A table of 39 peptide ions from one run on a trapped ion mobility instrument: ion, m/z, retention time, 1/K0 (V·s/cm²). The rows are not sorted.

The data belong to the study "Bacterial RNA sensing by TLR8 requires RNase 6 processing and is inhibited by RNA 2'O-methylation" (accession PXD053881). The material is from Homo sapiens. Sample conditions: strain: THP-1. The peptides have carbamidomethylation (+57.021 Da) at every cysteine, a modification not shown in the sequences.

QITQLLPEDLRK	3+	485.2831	53.0	0.793
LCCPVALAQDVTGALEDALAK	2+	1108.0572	94.7	1.276
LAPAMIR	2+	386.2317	29.2	0.765
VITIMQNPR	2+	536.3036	34.0	0.882
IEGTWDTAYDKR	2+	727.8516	28.9	0.991
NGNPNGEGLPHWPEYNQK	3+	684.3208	45.8	0.857
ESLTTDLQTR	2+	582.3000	29.9	0.915
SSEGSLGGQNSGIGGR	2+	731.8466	15.2	0.950
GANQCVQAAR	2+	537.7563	6.4	0.845
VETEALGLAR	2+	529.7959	63.0	0.861
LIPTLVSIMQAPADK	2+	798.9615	83.1	1.063
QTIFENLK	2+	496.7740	43.5	0.832
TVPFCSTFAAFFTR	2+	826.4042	88.7	1.060
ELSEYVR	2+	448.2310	22.8	0.817
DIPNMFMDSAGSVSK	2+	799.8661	71.9	1.017
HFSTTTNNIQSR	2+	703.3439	9.6	0.972
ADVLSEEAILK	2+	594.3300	58.5	0.913
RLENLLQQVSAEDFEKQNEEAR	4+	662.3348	66.3	0.908
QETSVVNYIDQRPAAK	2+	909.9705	40.3	1.104
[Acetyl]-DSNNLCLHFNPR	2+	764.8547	50.0	0.999
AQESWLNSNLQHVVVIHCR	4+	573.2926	64.5	0.837
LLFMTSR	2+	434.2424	50.7	0.806
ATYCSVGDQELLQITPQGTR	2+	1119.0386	67.8	1.209
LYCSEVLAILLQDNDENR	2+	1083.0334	88.1	1.200
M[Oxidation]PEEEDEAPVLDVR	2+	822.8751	45.1	1.040
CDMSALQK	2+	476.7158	14.2	0.803
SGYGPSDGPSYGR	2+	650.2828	19.7	0.943
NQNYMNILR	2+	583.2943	50.0	0.897
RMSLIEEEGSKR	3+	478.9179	12.7	0.794
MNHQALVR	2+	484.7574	7.1	0.832
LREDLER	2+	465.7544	8.5	0.828
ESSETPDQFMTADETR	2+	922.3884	43.3	1.064
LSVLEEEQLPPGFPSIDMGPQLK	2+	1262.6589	87.2	1.301
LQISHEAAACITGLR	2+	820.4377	49.8	1.075
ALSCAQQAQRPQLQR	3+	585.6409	16.8	0.863
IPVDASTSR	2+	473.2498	11.5	0.796
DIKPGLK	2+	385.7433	9.6	0.740
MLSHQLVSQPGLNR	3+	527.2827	32.3	0.810
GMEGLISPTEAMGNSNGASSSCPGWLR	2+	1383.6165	80.8	1.343